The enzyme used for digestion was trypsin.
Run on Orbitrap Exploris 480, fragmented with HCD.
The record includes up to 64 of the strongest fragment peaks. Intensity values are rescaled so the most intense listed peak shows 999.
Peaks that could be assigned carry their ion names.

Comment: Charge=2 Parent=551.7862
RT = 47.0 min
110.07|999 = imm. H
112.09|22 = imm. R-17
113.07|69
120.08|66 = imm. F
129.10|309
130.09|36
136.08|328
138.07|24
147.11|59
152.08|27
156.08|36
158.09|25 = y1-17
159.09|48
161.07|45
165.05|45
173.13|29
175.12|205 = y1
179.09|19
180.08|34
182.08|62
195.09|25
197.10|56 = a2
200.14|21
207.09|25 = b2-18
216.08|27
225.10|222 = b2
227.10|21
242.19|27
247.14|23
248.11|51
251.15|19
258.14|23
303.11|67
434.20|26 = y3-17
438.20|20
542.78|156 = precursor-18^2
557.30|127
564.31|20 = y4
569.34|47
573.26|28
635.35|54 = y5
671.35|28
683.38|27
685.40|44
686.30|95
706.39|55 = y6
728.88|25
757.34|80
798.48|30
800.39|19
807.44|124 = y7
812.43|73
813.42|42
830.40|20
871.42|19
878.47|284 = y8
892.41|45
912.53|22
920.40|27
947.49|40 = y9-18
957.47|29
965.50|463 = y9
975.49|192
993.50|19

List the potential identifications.
  HSATAALFER, 0.99

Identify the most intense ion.
The ion observed at m/z 110.07 is imm. H. It represents the immonium ion of histidine.

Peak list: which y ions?
y1, y4, y5, y6, y7, y8 and y9.

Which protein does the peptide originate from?
UvrABC system protein B (uvrB, A0A857DK87), residues 122 to 131.